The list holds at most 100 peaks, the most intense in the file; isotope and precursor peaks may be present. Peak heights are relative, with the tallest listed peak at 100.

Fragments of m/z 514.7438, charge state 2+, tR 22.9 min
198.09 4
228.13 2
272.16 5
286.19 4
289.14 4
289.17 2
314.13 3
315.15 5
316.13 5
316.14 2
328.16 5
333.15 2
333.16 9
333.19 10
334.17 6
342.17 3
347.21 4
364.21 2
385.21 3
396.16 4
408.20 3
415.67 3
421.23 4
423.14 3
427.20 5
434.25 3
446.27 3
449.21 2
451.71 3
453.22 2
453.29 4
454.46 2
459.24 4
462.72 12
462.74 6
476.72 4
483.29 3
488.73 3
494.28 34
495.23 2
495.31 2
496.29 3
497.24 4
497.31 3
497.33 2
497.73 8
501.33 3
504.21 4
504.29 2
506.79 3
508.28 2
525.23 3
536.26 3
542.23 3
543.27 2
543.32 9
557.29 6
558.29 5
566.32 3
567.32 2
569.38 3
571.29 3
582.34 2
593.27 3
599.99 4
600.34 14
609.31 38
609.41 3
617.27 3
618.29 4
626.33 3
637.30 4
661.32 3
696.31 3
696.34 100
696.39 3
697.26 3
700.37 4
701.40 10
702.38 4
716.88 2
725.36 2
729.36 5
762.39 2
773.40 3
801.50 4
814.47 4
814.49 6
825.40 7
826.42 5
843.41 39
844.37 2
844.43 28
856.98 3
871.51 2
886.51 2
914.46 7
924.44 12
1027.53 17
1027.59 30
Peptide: NAFSN[Deamidated]GYVR (firm)
Chemical formula: C45H65N13O15 | Share of listed intensity explained: 37% | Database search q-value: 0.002 | Measured neutral mass: 1027.473 Da
Annotated peaks:
ion	m/z
b3-H2O	315.15
b3-NH3	316.13
b3	333.16
y4	494.28
y5	609.31
y6	696.34
y7-H2O	825.40
y7	843.41
y8	914.46

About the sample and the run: organism=Arabidopsis thaliana. Recorded for this sample: material: seedlings; time: 10 days; extract: anti-GFP immunoprecipitation. Proteolytic enzyme: trypsin. The fragmentation method was CID, and the measurements were made on timsTOF Pro.